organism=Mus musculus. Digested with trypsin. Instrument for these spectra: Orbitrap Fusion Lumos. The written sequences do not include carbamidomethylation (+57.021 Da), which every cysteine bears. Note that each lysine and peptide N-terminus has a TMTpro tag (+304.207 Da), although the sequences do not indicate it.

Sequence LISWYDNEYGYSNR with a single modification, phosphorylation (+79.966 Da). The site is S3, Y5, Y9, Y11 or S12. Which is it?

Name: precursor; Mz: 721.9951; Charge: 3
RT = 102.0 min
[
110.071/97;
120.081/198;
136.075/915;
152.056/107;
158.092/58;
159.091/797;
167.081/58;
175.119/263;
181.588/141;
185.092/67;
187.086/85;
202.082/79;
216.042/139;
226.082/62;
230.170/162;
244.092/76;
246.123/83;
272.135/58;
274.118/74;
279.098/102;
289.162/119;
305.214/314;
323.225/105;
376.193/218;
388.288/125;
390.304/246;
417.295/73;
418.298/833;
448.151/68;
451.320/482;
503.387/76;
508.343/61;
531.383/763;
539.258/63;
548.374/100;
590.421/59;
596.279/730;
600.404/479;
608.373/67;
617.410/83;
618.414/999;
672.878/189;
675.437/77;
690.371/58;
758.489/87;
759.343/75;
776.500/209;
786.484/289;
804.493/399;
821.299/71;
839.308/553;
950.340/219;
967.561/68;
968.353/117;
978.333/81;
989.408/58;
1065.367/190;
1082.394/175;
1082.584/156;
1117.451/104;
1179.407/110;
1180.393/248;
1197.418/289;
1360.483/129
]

The site of modification is Y9; the peptide is LISWYDNEY(ph)GYSNR. When tested against y4 at 539.258 and y5 at 596.279, the placement at Y9 holds and the placement at Y11 does not. A fit to y3 at 376.193, y4 at 539.258 and y5 at 596.279 is obtained with Y9 and not with S12. The assignment to Y9 agrees with y6 at 839.308, y8 at 1082.394 and y9 at 1197.418, while the assignment to Y5 does not.

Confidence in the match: secure
Labelled peaks: immonium Y 136.075; y1-NH3 158.092; immonium W 159.091; y1 175.119; SN internal 202.082; immonium Y(ph) 216.042; NE-H2O internal 226.082; NE internal 244.092; SW-CO internal 246.123; y2-NH3 272.135; SW internal 274.118; YD internal 279.098; y2 289.162; cleaved tag 305.214; y3 376.193; a1 390.304; b1 418.298; a2 503.387; b2 531.383; y4 539.258; a3 590.421; y5 596.279; b3-H2O 600.404; b3 618.414; a4 776.500; b4-H2O 786.484; b4 804.493; y6-H2O 821.299; y6 839.308; y7-H2O 950.340; b5 967.561; y7 968.353; y8-NH3 1065.367; y8 1082.394; b6 1082.584; y9-H2O 1179.407; y9-NH3 1180.393; y9 1197.418; y10 1360.483